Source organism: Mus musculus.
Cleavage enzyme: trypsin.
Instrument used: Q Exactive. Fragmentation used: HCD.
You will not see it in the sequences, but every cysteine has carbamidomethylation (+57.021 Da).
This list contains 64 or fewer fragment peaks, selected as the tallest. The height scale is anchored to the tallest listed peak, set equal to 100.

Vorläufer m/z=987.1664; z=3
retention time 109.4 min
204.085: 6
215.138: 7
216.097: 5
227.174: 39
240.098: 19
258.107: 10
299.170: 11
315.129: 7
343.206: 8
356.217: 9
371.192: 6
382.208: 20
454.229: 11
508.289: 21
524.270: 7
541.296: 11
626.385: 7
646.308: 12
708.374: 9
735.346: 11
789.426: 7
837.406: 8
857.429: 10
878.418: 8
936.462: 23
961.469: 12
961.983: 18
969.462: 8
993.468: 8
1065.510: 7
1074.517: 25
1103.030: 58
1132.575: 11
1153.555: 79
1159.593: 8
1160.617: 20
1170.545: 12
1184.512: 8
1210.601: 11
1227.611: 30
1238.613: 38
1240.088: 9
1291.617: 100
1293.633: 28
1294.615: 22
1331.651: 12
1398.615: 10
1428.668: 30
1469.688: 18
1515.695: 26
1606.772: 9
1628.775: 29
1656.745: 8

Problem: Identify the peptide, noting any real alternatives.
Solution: LLEQGITGPEGHVLSHPEEVEAEAVYR [very strong]

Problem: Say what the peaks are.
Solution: 215.14 int IT | 227.17 b2 | 240.10 int EQ-H2O | 258.11 int EQ | 299.17 int QGI | 315.13 int EQG | 356.22 b3 | 371.19 int LEQ | 508.29 y4 | 524.27 b5-NH3 | 541.30 b5 | 646.31 y11²⁺ | 708.37 y6 | 837.41 y7 | 936.46 y8 | 961.47 y17²⁺ | 1065.51 y9 | 1074.52 y19²⁺ | 1103.03 y20²⁺ | 1153.56 y21²⁺ | 1238.61 y23²⁺ | 1291.62 y11 | 1293.63 y24-H2O²⁺ | 1428.67 y12 | 1515.70 y13 | 1628.78 y14

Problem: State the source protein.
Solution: Dihydropyrimidinase-related protein 4 (Dpysl4, O35098), residues 212 to 238.